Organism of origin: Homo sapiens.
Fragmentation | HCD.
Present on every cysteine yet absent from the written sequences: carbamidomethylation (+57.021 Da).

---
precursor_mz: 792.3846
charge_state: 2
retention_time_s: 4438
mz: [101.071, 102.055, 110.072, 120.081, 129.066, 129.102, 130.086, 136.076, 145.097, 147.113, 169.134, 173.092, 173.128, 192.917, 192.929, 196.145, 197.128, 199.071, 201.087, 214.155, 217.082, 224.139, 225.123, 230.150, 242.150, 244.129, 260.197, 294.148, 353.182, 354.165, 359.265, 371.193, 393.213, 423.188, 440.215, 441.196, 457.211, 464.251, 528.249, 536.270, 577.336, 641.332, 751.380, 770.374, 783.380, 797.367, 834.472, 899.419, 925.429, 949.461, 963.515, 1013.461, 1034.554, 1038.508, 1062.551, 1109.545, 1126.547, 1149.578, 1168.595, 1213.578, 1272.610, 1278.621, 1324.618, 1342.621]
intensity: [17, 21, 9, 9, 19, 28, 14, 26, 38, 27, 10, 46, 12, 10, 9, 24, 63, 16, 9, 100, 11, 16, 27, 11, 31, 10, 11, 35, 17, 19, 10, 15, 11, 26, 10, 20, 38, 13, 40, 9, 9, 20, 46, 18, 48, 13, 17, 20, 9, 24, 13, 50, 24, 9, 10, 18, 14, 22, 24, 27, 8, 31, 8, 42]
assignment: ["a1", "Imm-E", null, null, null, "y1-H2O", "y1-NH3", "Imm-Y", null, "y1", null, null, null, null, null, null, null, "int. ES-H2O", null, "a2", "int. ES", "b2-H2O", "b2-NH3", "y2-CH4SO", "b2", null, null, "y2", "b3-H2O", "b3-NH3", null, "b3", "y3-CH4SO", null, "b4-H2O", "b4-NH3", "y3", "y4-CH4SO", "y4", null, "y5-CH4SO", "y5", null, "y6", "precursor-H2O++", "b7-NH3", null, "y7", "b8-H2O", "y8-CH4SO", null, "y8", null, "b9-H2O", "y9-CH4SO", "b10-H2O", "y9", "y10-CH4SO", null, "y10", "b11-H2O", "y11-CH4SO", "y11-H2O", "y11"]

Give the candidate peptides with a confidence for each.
{"QIESLNEELAYM(ox)K": "high"}

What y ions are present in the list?
y1, y2, y3, y4, y5, y6, y7, y8, y9, y10 and y11.

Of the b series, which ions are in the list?
b2 and b3.